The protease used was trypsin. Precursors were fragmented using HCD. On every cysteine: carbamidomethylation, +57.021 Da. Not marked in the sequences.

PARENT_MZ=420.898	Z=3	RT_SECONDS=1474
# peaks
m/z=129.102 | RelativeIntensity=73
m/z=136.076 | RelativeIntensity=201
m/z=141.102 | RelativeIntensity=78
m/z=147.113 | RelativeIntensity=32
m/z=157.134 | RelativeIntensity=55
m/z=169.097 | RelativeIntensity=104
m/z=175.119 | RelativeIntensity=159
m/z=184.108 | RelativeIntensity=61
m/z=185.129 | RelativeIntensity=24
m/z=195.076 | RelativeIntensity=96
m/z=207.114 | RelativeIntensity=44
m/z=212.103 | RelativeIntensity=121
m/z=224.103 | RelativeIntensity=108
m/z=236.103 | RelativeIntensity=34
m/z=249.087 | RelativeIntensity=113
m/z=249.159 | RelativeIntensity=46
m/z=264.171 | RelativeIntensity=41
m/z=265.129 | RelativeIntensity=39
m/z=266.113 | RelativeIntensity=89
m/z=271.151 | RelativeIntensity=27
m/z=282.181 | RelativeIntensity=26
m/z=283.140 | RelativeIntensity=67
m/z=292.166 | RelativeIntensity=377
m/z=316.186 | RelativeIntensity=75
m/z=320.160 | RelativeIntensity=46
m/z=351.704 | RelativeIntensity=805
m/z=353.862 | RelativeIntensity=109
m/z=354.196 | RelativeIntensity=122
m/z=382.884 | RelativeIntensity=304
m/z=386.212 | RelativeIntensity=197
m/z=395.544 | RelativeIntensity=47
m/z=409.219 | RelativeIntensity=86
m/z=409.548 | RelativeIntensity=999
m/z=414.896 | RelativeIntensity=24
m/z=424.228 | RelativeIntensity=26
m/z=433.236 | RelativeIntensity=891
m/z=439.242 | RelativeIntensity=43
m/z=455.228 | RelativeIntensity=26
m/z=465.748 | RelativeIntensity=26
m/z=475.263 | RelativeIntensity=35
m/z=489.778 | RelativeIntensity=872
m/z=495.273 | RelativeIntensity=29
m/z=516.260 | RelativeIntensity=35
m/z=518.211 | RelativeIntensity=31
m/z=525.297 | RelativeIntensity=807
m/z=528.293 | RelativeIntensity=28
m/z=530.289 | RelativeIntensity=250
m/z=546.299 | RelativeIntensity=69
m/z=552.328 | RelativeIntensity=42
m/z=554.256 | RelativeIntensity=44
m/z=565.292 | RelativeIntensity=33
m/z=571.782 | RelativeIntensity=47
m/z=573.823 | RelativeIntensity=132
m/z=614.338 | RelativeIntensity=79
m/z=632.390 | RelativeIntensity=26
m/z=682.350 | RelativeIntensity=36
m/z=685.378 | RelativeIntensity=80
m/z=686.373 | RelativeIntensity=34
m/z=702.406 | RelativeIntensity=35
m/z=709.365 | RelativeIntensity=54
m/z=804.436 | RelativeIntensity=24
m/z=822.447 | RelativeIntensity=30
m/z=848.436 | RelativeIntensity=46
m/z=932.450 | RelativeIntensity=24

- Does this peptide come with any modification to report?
  None.

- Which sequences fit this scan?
  NPALYASNVRR, secure, 99%

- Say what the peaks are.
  {"136.076": "imm. Y", "141.102": "internal PA-CO", "157.134": "internal AL-CO", "169.097": "internal PA", "175.119": "y1", "184.108": "a2", "185.129": "internal AL", "195.076": "b2-NH3", "212.103": "b2", "265.129": "b3-H2O", "266.113": "b3-NH3", "282.181": "internal PAL", "283.140": "b3", "316.186": "y5++", "351.704": "y6++", "382.884": "y10+++", "414.896": "precursor-H2O+++", "424.228": "y7-H2O++", "433.236": "y7++", "489.778": "y8++", "525.297": "y9++", "573.823": "y10++", "614.338": "y5-NH3", "685.378": "y6-NH3", "702.406": "y6", "848.436": "y7-NH3"}